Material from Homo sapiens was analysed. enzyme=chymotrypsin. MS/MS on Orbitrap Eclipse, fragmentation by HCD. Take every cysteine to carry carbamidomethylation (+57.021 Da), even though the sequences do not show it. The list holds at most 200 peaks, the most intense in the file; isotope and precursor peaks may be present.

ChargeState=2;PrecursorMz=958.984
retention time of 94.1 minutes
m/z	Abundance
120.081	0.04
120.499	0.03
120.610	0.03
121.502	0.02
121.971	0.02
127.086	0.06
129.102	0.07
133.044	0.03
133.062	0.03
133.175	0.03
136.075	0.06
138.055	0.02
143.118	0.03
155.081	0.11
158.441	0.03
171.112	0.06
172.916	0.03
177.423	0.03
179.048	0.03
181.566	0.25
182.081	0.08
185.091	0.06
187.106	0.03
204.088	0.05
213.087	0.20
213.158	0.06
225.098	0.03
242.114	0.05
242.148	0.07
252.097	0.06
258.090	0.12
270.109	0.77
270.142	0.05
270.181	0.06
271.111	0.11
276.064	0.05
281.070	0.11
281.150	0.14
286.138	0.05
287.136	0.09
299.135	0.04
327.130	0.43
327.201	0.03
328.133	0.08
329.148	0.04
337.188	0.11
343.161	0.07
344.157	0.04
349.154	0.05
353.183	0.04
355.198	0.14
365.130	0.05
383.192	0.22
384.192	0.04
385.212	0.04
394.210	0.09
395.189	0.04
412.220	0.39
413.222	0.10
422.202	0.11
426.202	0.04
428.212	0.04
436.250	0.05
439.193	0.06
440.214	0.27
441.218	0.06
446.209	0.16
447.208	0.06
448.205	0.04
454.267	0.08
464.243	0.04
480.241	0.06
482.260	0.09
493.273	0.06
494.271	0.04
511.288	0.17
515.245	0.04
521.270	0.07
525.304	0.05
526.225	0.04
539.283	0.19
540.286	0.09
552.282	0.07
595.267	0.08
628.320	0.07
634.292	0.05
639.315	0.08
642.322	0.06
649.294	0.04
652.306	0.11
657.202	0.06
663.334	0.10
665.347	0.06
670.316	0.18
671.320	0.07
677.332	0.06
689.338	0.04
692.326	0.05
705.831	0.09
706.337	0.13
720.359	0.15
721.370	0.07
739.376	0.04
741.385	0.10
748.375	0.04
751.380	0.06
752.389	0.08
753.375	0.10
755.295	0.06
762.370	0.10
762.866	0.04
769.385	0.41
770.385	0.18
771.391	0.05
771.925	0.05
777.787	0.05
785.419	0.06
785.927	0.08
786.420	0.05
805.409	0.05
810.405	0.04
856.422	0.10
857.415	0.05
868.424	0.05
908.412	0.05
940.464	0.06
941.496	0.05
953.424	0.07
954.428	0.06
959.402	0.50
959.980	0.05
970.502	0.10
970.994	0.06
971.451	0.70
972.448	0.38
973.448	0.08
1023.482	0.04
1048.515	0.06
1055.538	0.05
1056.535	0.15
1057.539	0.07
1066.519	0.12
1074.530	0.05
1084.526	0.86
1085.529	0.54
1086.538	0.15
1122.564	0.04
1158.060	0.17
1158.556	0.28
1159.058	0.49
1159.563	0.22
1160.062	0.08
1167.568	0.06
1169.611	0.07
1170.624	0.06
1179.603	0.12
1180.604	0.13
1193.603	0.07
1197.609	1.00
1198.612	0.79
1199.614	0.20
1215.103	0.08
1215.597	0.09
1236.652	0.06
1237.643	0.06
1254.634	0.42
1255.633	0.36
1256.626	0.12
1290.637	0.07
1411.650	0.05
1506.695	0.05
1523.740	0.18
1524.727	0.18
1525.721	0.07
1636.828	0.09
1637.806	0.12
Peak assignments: 182.081 = y1 +Y, 281.150 = y2 +V, 663.334 = y6, 720.359 = y7 +G, 670.316 = b7, 769.385 = b8 +V, 856.422 = b9 +S, 971.451 = b10 +D, 1084.526 = b11 +I, 1197.609 = b12 +I, 1254.634 = b13 +G, 1523.740 = b16 +PDG, 762.370 = b16^2+, 1636.828 = b17 +L, 329.148 = b4-H2O, 428.212 = b5-H2O, 515.245 = b6-H2O, 652.306 = b7-H2O, 751.380 = b8-H2O, 953.424 = b10-H2O, 1066.519 = b11-H2O, 1179.603 = b12-H2O, 753.375 = b16-H2O^2+, 642.322 = a7, 741.385 = a8, 1056.535 = a11, 1169.611 = a12, 270.109 = internal-GPD, 270.181 = internal-GLV, 286.138 = internal-DGL, 327.130 = internal-GPDG, 383.192 = internal-IGPD, 439.193 = internal-HVSD, 482.260 = internal-PDGLV, 136.075 = Imm-Y, 271.111 = internal-GPD iso1, 328.133 = internal-GPDG iso1, 384.192 = internal-IGPD iso1, 671.320 = b7 iso1, 762.866 = b16^2+ iso1, 770.385 = b8 iso1, 771.391 = b8 iso2, 954.428 = b10-H2O iso1, 972.448 = b10 iso1, 973.448 = b10 iso2, 1057.539 = a11 iso1, 1085.529 = b11 iso1, 1086.538 = b11 iso2, 1180.604 = b12-H2O iso1, 1198.612 = b12 iso1, 1199.614 = b12 iso2, 1255.633 = b13 iso1, 1256.626 = b13 iso2
Top candidate: SGTTVSHVSDIIGPDGLVY
Reliability: 0.99
Molecular formula: C84H133N21O30 | Backbone bonds with an ion: 10 of 18 | From protein: RNA 2'-O-methyltransferase FBLL1 (FBLL1, A6NHQ2) | Position in protein: 182-200 | Protein's organism: Homo sapiens | Observed mass: 1915.953 Da | Order not fixed by the main ion series: S1-H7, P14-G16